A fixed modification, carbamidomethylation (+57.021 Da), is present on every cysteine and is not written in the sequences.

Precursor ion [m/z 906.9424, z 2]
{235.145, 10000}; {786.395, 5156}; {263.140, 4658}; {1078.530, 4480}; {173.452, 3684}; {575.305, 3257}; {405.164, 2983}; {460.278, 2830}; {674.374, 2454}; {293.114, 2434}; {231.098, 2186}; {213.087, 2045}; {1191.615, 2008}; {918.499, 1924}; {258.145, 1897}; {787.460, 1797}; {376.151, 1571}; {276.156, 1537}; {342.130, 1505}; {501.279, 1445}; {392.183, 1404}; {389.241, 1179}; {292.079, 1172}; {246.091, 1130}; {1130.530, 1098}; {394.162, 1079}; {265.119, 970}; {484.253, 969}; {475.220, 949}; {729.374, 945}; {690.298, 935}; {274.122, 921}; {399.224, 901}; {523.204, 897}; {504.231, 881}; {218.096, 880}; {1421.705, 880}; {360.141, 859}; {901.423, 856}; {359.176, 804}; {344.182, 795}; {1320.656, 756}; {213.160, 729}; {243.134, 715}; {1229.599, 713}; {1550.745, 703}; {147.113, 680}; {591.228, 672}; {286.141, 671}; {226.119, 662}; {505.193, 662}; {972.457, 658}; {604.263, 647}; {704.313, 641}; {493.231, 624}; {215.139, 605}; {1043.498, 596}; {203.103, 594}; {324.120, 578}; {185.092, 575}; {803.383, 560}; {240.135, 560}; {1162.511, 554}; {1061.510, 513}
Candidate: VYETEICMLVDAIEK (99%)
Modifications: only the fixed ones; Theoretical neutral mass: 1811.8685 Da; Backbone bonds with an ion: 13 of 14; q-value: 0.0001; Taxon: Fusobacterium nucleatum; Neutral mass: 1811.870 Da
Annotated peaks: 147.113 is y1, 276.156 is y2, 389.241 is y3, 460.278 is y4, 575.305 is y5, 674.374 is y6, 787.460 is y7, 918.499 is y8, 1078.530 is y9, 1191.615 is y10, 1320.656 is y11, 1421.705 is y12, 1550.745 is y13, 263.140 is b2, 392.183 is b3, 493.231 is b4, 258.145 is y2-H2O, 1061.510 is y9-NH3, 475.220 is b4-H2O, 604.263 is b5-H2O, 235.145 is a2, 203.103 is int. ET-CO, 213.087 is int. ET-H2O, 213.160 is int. LV, 215.139 is int. EI-CO, 231.098 is int. ET, 243.134 is int. EI, 265.119 is int. YE-CO, 274.122 is int. IC, 286.141 is int. VDA, 292.079 is int. CM, 293.114 is int. YE, 342.130 is int. ETE-H2O, 344.182 is int. TEI, 360.141 is int. ETE, 376.151 is int. YET-H2O, 394.162 is int. YET, 399.224 is int. LVDA, 405.164 is int. ICM, 504.231 is int. CMLV, 523.204 is int. YETE

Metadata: Sample origin: Fusobacterium nucleatum subsp. nucleatum ATCC 23726. The digest was prepared with trypsin. How were the spectra acquired? On Orbitrap Fusion, using HCD.